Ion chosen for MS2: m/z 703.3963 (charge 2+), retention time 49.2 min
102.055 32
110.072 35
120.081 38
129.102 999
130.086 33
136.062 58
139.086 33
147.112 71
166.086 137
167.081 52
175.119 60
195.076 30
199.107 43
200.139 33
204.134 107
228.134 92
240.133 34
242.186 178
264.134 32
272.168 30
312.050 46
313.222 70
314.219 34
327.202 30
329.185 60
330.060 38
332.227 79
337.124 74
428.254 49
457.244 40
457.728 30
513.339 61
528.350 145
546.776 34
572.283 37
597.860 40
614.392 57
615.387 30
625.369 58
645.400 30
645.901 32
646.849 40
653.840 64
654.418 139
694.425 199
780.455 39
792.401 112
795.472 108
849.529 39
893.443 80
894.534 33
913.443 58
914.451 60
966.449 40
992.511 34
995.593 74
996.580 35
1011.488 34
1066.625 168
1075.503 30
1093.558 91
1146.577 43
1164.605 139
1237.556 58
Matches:
1. LKATVTPS(ph)PVKGK (99%)
Mods: phosphorylation on S8 | Molecular formula: C60H109N16O20P | Calculated monoisotopic mass: 1404.7742 Da | Bond coverage: 10 of 12 | Stretches of unproven order: P7-S8, P9-V10
Assigned peaks:
129.10,y1-H2O
130.09,y1-NH3
147.11,y1
199.11,internal TP
200.14,internal KA
204.13,y2
242.19,b2
313.22,b3
314.22,y3-H2O
332.23,y3
513.34,b5
528.35,y5
597.86,y12-H3PO4++
614.39,b6
646.85,y12++
780.46,b8-H3PO4
792.40,y7
795.47,y8-H3PO4
893.44,y8
894.53,y9-H3PO4
992.51,y9
995.59,y10-H3PO4
1066.63,y11-H3PO4
1093.56,y10
1146.58,y11-H2O
1164.61,y11

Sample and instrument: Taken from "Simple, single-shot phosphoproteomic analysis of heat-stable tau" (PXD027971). The study covers Macaca mulatta and Rattus norvegicus. Experimental condition: material: dorsolateral prefrontal cortex; time: 25.3 years of age; age group: aged; extract: heat-stable fraction, TiO2 phosphopeptide enrichment. Digest: trypsin. The spectra were recorded on Q Exactive.